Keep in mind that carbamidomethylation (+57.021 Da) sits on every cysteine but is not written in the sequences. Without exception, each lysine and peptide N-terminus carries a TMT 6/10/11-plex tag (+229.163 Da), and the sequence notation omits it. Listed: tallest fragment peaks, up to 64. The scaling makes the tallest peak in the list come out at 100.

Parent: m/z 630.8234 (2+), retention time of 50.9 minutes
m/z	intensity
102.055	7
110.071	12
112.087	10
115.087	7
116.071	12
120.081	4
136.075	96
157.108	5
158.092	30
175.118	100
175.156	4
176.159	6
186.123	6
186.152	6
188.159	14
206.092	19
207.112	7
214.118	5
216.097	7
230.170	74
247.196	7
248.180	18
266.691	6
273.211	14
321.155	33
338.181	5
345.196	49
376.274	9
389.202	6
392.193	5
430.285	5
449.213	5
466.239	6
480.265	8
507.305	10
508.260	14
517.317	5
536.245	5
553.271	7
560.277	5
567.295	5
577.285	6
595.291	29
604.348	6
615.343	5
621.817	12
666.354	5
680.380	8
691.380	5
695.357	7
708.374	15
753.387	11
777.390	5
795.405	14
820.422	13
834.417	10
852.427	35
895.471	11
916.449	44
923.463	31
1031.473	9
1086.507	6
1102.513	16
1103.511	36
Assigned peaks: 175.118: y1 +R | 338.181: y2 +Y | 466.239: y4 +GA | 553.271: y5 +S | 666.354: y6 +L | 753.387: y7 +S | 916.449: y8 +Y | 345.196: b1 +D | 508.260: b2 +Y | 595.291: b3 +S | 708.374: b4 +L | 795.405: b5 +S | 852.427: b6 +G | 923.463: b7 +A | 157.108: y1-H2O | 158.092: y1-NH3 | 321.155: y2-NH3 | 392.193: y3-NH3 | 449.213: y4-NH3 | 536.245: y5-NH3 | 577.285: b3-H2O | 777.390: b5-H2O | 834.417: b6-H2O | 480.265: a2 | 567.295: a3 | 680.380: a4 | 895.471: a7 | 621.817: p-H2O^2 | 216.097: SGA internal | 112.087: imm. R-NH3 | 136.075: imm. Y | 230.170: whole tag
Rank 1: DYSLSGAYR
Match confidence: 0.99
Could also be: none found
Elemental formula: C53[13C]4H86N13[15N]O18
Calculated mass: 1259.6349 Da
Precursor error: -2.1 ppm
Protein's organism: Mus musculus
Order taken from the database: none

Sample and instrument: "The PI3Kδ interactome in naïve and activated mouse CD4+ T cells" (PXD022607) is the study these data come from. Sample: Mus musculus. The sample: material: CD4+ T cell blasts; extract: streptavidin affinity purification; mixed: p110δ-AviTag vs control pull-down, unstimulated vs TCR-stimulated. Proteolysis: trypsin. Setup: Q Exactive Plus, HCD.